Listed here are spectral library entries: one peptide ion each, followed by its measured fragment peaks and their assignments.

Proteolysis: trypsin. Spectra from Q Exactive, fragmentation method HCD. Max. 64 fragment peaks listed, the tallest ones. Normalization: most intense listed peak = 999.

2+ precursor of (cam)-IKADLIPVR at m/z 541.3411
  84.045 : 98
  84.082 : 214 = immonium K-NH3
  86.097 : 846 = immonium L/I
  87.056 : 53
  88.040 : 45 = immonium D
  96.876 : 58
  101.072 : 90
  102.056 : 94
  110.072 : 79
  120.081 : 421
  129.103 : 566
  130.087 : 65
  136.076 : 356
  141.102 : 134
  143.118 : 999 = a1
  147.113 : 76
  157.134 : 80
  158.093 : 46 = y1-NH3
  159.077 : 123 = int(AD-CO)
  173.129 : 55
  175.119 : 248 = y1
  182.081 : 64
  183.113 : 70
  185.129 : 79
  187.072 : 131 = int(AD)
  187.108 : 59
  189.069 : 45
  197.129 : 63 = int(PV)
  201.123 : 87
  207.113 : 45
  215.139 : 46
  228.134 : 67
  235.144 : 331
  242.151 : 131
  254.114 : 83
  254.186 : 115
  263.139 : 128
  272.123 : 65
  288.203 : 80
  299.208 : 194 = b2
  316.114 : 72
  370.245 : 54 = b3
  371.240 : 131 = y3
  374.192 : 46
  428.209 : 84
  456.290 : 219 = y8++
  474.251 : 82
  484.327 : 56 = y4
  518.829 : 46
  532.232 : 55
  597.408 : 152 = y5
  653.311 : 92
  660.357 : 60
  661.351 : 97
  712.435 : 182 = y6
  748.380 : 83
  766.389 : 63
  776.413 : 47
  779.381 : 112
  783.473 : 755 = y7
  809.392 : 47
  815.349 : 46
  819.411 : 273
  911.568 : 155 = y8
Assignment confidence: 85%

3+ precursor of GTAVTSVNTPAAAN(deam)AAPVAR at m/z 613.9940
  129.102 : 269
  136.076 : 273
  141.066 : 143 = b2-H2O
  143.118 : 196
  147.113 : 159
  159.077 : 253 = b2
  169.097 : 196
  175.119 : 500 = y1
  181.097 : 292
  187.072 : 191
  201.123 : 222
  212.103 : 508 = b3-H2O
  216.098 : 141
  230.114 : 234 = b3
  235.108 : 736
  240.134 : 173 = int(PAA)
  246.157 : 192 = y2
  263.103 : 341
  301.187 : 216 = a4
  318.128 : 138
  329.183 : 173 = b4
  375.199 : 143
  377.219 : 170
  395.194 : 172
  436.249 : 158
  442.278 : 556 = y4
  462.269 : 201
  482.731 : 247
  499.237 : 208
  499.308 : 151
  501.207 : 142
  505.276 : 285 = y11++
  512.261 : 139
  513.316 : 483 = y5
  514.258 : 263
  515.268 : 140
  516.215 : 180
  561.342 : 197
  577.291 : 214
  582.305 : 137
  584.354 : 411 = y6
  585.348 : 240
  589.332 : 231
  596.340 : 207
  604.765 : 244
  605.288 : 181
  629.300 : 160
  690.380 : 555
  696.331 : 658
  699.379 : 999 = y7
  727.364 : 289
  745.382 : 196
  749.362 : 149
  770.417 : 588 = y8
  789.447 : 230
  806.383 : 311
  841.454 : 271 = y9
  863.404 : 655
  871.490 : 283
  876.480 : 429
  913.453 : 159
  964.451 : 458
  997.468 : 247
  1009.544 : 460 = y11
Assignment confidence: 99%